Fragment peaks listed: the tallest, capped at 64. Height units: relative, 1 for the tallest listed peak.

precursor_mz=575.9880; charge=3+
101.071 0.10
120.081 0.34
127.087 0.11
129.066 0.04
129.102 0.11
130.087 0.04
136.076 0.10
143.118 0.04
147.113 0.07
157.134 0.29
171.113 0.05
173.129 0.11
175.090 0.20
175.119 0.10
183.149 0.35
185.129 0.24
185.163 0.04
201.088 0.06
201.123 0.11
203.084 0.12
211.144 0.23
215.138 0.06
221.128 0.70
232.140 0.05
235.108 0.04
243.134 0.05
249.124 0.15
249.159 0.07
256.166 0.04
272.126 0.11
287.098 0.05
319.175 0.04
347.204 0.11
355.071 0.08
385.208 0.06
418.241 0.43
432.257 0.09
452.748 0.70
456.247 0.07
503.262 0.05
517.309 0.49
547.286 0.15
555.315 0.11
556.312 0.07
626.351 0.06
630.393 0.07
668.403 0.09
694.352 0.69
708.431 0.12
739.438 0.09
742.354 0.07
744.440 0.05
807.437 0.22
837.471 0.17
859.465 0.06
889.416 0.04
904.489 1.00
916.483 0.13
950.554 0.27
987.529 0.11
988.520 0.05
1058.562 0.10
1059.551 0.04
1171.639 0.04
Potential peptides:
* ALAEAVLAAGDNLVATAR [0.99]
Modified residues: none
Molecular formula: C74H128N22O25
Precursor mass error: +0.0 ppm
Matched intensity: 28%
Bonds covered: 15 of 17
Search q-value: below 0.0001
Order not fixed by the main ion series: A1-L2, T16-A17
Labelled peaks: 175.119: y1 +R, 347.204: y3 +TA, 418.241: y4 +A, 517.309: y5 +V, 630.393: y6 +L, 744.440: y7 +N, 859.465: y8 +D, 916.483: y9 +G, 987.529: y10 +A, 1058.562: y11 +A, 1171.639: y12 +L, 185.129: b2 +AL, 256.166: b3 +A, 385.208: b4 +E, 456.247: b5 +A, 555.315: b6 +V, 668.403: b7 +L, 739.438: b8 +A, 157.134: a2, 272.126: AEA internal, 287.098: GDN internal
Probably co-isolated: TFPLFDLSGR (2+, m/z 576.80): 232.140: y2, 249.124: b2, 319.175: y3, 432.257: y4, 547.286: y5, 694.352: y6, 807.437: y7, 904.489: y8

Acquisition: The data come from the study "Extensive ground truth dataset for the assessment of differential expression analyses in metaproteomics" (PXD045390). The proteins underwent trypsin digestion. Spectra were acquired by HCD fragmentation; the instrument was Orbitrap Exploris 480.